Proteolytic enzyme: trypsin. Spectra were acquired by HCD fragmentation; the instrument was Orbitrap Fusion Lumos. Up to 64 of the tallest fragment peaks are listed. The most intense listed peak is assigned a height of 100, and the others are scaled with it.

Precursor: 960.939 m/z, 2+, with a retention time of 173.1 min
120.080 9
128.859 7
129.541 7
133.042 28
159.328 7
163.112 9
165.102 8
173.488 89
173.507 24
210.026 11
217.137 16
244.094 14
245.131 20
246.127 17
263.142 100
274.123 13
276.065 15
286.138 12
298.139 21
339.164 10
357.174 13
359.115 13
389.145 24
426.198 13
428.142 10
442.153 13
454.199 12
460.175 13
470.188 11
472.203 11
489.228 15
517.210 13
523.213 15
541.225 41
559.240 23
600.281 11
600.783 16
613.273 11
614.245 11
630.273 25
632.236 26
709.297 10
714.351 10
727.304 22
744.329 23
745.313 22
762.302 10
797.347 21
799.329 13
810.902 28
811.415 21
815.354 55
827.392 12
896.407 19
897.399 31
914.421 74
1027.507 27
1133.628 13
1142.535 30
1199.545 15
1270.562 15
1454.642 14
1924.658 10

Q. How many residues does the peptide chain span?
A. Length: 19 residues.

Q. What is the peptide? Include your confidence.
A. {"AEGSDVANAVLDGADC(cam)IML": 0.99}

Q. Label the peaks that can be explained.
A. 263.14 [y2], 914.42 [b10], 815.35 [b9], 541.23 [b6-H2O], 897.40 [b10-NH3], 1142.54 [b12], 133.04 [imm C(cam)], 1027.51 [b11], 630.27 [b7], 559.24 [b6], 797.35 [b9-H2O], 245.13 [y2-H2O], 896.41 [b10-H2O], 246.13 [internal C(cam)I-CO], 276.07 [internal DC(cam)], 1199.55 [b13], 244.09 [internal DGA], 274.12 [internal C(cam)I], 442.15 [b5-H2O], 460.18 [b5], 286.14 [internal DVA]

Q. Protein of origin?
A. Pyruvate kinase PKM (Pkm, P52480), residues 343 to 361.

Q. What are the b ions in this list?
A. b5, b6, b7, b9, b10, b11, b12 and b13.

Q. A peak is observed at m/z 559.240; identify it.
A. The m/z 559.240 peak is b6, meaning the first 6 residues (AEGSDV), charge 1+.

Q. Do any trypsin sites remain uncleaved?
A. No missed cleavages.